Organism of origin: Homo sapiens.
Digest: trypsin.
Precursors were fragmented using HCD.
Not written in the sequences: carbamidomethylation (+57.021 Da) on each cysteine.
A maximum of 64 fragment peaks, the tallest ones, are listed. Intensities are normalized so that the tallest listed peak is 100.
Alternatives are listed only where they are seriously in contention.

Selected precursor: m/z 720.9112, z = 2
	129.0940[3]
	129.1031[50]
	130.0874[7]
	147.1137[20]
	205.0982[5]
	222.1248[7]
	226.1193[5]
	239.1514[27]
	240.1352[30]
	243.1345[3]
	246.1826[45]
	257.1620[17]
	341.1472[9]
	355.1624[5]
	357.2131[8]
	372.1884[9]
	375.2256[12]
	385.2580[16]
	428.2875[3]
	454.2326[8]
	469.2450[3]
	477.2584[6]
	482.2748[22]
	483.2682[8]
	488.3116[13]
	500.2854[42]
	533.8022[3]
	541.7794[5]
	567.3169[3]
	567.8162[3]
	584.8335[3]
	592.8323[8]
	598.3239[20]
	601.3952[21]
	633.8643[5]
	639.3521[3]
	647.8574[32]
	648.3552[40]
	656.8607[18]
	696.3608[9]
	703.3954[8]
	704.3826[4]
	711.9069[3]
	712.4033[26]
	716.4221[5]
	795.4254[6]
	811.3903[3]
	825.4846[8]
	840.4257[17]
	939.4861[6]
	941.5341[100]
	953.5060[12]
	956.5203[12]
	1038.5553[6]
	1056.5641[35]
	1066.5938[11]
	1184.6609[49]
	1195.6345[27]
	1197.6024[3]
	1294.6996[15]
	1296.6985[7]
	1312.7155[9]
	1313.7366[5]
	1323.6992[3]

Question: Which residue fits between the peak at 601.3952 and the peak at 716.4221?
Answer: The residue mass of aspartate (D) is 115.0269, which matches the gap of 115.0269.

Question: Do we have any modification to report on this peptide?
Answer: No, none to report.

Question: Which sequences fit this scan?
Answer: KQKDPQDILEVK - very high, 99%

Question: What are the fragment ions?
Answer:
147.11 y1
246.18 y2
375.23 y3
488.31 y4
601.40 y5
716.42 y6
941.53 y8
1056.56 y9
1184.66 y10
592.83 y10(2+)
1312.72 y11
656.86 y11(2+)
257.16 b2
385.26 b3
500.29 b4
840.43 b7
953.51 b8
477.26 b8(2+)
1066.59 b9
533.80 b9(2+)
1195.63 b10
598.32 b10(2+)
1294.70 b11
647.86 b11(2+)
129.10 y1-H2O
130.09 y1-NH3
357.21 y3-H2O
1038.56 y9-H2O
648.36 y11-NH3(2+)
239.15 b2-H2O
240.14 b2-NH3
482.27 b4-H2O
711.91 p-H2O(2+)
712.40 p-NH3(2+)
226.12 PQ internal
243.13 LE internal
341.15 DPQ internal
372.19 QKD internal
454.23 PQDI internal
469.25 QKDP internal
567.32 PQDIL internal
696.36 PQDILE internal

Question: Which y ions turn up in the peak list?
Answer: y1, y2, y3, y4, y5, y6, y8, y9, y10 and y11.

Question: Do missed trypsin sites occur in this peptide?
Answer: The enzyme failed to cut after K1 and K3, giving a count of 2.

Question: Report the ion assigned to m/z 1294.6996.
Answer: The peak at m/z 1294.6996 belongs to b11, i.e. the first 11 residues (KQKDPQDILEV), charge 1+.

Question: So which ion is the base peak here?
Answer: The peak at m/z 941.5341 is the ion y8, which here means the last 8 residues (PQDILEVK), charge 1+.